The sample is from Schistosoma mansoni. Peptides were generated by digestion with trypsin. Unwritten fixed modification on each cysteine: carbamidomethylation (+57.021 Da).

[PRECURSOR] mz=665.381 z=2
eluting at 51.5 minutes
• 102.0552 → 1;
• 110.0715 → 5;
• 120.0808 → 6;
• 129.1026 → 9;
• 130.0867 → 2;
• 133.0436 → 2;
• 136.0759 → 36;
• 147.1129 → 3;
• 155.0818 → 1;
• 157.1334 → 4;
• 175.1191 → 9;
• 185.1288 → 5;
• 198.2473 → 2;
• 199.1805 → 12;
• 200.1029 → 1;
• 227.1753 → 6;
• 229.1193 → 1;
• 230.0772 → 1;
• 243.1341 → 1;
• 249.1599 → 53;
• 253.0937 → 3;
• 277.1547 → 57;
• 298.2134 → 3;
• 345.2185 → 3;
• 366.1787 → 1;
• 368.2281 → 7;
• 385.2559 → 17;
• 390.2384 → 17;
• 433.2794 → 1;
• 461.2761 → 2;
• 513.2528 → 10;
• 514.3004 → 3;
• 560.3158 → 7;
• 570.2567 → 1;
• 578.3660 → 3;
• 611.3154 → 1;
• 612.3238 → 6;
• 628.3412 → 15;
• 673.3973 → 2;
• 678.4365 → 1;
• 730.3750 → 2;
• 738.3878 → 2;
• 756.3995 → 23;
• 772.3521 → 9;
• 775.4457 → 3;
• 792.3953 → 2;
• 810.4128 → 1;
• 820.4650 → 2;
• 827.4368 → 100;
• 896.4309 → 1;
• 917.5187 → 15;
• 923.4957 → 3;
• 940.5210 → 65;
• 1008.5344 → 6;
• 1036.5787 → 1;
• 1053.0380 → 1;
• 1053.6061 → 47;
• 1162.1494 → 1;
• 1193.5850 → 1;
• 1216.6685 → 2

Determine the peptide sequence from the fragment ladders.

With m/z 665.381 and charge 2+, the precursor has a neutral mass of 1328.747 Da.

Start at 19.018 (water plus a proton) and follow the y series from the C-terminus:
y1 175.1191: +156.1013 = R
y3 385.2559: +210.1368 = maybe L/I + P; order not shown
y4 514.3004: +129.0445 = E
y5 628.3412: +114.0408 = N
y6 756.3995: +128.0583 = Q
y7 827.4368: +71.0373 = A
y8 940.5210: +113.0842 = L/I
y9 1053.6061: +113.0851 = L/I
y10 1216.6685: +163.0624 = Y
Last y ion to whole peptide (MH+): 113.09 = L/I

b ladder, starting at 1.007 for a proton, read from the N-terminus:
b2 277.1547: +276.1474 = maybe L/I + Y; order not shown
b3 390.2384: +113.0837 = L/I

These singly charged ions give only part of the sequence: LYLLAQNE{210.1368}R. Any L could be I.

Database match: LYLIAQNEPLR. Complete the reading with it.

- PL: calculated 210.137, observed 210.1368
The peptide's calculated mass is 1328.745 Da.

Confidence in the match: 0.99
Identified fragments:
102.0552  E immonium
136.0759  Y immonium
157.1334  internal IA-CO
175.1191  y(1)+
185.1288  internal IA
199.1805  internal LI-CO
200.1029  internal AQ
227.1753  internal LI
249.1599  a(2)+
277.1547  b(2)+
298.2134  internal LIA
368.2281  y(3)-NH3+
385.2559  y(3)+
390.2384  b(3)+
461.2761  internal YLIA
514.3004  y(4)+
611.3154  y(5)-NH3+
628.3412  y(5)+
738.3878  y(6)-H2O+
756.3995  y(6)+
810.4128  y(7)-NH3+
827.4368  y(7)+
923.4957  y(8)-NH3+
940.5210  y(8)+
1036.5787  y(9)-NH3+
1053.6061  y(9)+
1216.6685  y(10)+